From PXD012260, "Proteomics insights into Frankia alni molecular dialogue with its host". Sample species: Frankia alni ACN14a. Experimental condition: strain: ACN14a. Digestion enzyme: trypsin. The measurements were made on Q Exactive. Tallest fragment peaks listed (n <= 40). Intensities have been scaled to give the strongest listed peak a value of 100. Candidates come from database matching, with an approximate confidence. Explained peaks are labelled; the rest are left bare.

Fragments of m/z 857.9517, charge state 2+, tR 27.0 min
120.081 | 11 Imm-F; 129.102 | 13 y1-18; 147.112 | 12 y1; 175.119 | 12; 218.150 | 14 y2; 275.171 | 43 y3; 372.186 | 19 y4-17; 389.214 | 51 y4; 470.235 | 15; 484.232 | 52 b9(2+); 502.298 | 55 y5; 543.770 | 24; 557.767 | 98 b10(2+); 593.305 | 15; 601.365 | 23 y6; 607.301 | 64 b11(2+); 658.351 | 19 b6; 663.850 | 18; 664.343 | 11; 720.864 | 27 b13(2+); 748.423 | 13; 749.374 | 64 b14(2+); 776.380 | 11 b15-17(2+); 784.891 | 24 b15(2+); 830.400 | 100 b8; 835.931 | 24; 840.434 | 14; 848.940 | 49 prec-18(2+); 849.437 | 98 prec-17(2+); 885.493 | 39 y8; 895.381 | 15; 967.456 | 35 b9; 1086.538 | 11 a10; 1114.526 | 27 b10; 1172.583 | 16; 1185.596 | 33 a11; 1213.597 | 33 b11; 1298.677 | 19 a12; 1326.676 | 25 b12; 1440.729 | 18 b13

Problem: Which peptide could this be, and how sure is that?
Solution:
  TTAIRDGDHFVLNGAK 0.99